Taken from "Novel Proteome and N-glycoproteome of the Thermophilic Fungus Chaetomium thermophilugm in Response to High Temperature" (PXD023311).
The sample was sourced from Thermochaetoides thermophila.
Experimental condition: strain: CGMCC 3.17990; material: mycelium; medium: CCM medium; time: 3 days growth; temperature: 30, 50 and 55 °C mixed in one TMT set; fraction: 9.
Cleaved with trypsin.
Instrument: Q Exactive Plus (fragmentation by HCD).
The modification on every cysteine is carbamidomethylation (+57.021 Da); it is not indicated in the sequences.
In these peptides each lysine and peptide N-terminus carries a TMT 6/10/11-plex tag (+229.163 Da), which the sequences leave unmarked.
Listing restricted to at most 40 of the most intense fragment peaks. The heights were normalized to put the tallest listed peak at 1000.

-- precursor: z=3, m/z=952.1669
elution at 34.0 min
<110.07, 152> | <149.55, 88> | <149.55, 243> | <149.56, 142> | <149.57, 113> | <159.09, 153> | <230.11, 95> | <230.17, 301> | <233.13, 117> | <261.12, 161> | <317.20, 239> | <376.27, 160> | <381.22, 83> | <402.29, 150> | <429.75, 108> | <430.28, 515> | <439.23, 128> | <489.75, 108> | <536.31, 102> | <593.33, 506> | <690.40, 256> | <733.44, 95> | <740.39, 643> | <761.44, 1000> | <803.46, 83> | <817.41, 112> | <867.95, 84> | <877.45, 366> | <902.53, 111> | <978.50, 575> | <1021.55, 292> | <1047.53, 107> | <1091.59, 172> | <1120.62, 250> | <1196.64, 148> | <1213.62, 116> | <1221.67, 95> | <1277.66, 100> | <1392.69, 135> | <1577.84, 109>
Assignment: SIPYAPYVTQLDWITHFGCK [0.99]
Modified residues: only the fixed ones
Molecular formula: C129[13C]8H202N28[15N]2O34S
Cleavages seen: 16 of 19
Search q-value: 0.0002
Measured neutral mass: 2853.479 Da
Order taken from the database: P3-Y4, P6-Y7, Q10-L11
What each peak is: 110.07: immonium H; 159.09: immonium W; 230.11: internal TQ; 230.17: whole tag; 233.13: internal PY-28; 261.12: internal PY; 317.20: b1; 376.27: y1; 402.29: a2; 430.28: b2; 439.23: y5^2; 489.75: y6^2; 536.31: y2; 593.33: y3; 690.40: b4; 733.44: a5; 740.39: y4; 761.44: b5; 867.95: y12^2; 877.45: y5; 978.50: y6; 1021.55: b7; 1047.53: y15^2; 1091.59: y7; 1120.62: b8; 1221.67: b9; 1277.66: y8; 1392.69: y9; 1577.84: b12